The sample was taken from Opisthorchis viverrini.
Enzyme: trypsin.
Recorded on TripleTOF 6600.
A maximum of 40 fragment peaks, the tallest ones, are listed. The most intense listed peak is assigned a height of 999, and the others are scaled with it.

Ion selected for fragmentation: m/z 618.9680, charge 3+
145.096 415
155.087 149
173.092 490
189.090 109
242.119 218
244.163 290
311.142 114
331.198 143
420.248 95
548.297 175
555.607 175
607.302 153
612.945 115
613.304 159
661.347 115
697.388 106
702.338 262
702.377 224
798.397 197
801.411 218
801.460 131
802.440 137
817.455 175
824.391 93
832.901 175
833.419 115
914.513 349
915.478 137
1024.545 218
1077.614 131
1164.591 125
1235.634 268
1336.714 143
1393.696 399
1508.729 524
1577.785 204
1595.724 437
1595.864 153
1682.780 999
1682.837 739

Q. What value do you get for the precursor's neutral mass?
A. It comes to 1853.882 Da, via (m/z − 1.00728) × 3.

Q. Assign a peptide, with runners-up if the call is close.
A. ATSSDGTASYIVAHYSPK (prob. 99%)

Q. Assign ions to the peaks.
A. 1682.78 y16 | 1508.73 y14 | 173.09 b2 | 145.10 a2 | 1393.70 y13 | 914.51 y8 | 244.16 y2 | 1235.63 y11 | 801.41 y7 | 1577.79 y15-H2O | 798.40 y15++ | 832.90 y16-H2O++ | 613.30 y5-H2O | 331.20 y3 | 1336.71 y12 | 1164.59 y10

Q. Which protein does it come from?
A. SCP domain-containing protein (T265_01092, A0A075A0W6), residues 117 to 134; the same sequence is also encoded elsewhere (other genes: 1).

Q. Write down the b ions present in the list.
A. b2.

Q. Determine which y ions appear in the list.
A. y2, y3, y7, y8, y10, y11, y12, y13, y14, y15 and y16.